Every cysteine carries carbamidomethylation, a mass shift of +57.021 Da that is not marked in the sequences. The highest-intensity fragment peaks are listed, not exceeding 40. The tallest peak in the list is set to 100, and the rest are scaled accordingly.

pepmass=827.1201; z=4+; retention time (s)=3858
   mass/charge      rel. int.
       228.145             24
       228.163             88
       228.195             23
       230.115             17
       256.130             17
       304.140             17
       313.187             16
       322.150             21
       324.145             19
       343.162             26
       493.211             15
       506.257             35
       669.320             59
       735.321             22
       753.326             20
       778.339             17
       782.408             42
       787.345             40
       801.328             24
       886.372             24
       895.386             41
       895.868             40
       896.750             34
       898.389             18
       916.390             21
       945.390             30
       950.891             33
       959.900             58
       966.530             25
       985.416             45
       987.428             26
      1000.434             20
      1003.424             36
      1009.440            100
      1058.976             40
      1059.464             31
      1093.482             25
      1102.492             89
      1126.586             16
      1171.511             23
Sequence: SPHWGSTYSVSVVETDYDQYALLYSQGSK with a calcium ion in place of two protons (+37.947 Da) (unlocalised), high
Taxon: Homo sapiens; Precursor neutral mass: 3304.451 Da
Annotated peaks:
* 1009.440 = y17++
* 1102.492 = b10
* 669.320 = y6
* 959.900 = y16++
* 985.416 = b9-H2O
* 782.408 = y7
* 895.386 = y15++
* 1058.976 = y18++
* 787.345 = y13++
* 1003.424 = b9
* 506.257 = y5
* 950.891 = y16-H2O++
* 966.530 = y9
* 1093.482 = y19-H2O++
* 886.372 = y15-H2O++
* 1171.511 = b11-H2O
* 735.321 = b7-H2O
* 322.150 = b3
* 916.390 = b8
* 753.326 = b7
* 1000.434 = y17-H2O++
* 324.145 = HW internal
* 898.389 = b8-H2O
* 778.339 = y13-H2O++
* 304.140 = b3-H2O
* 493.211 = b9-H2O++

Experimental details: The sample material stems from Homo sapiens. Digest: trypsin. Peptide fragmentation: HCD.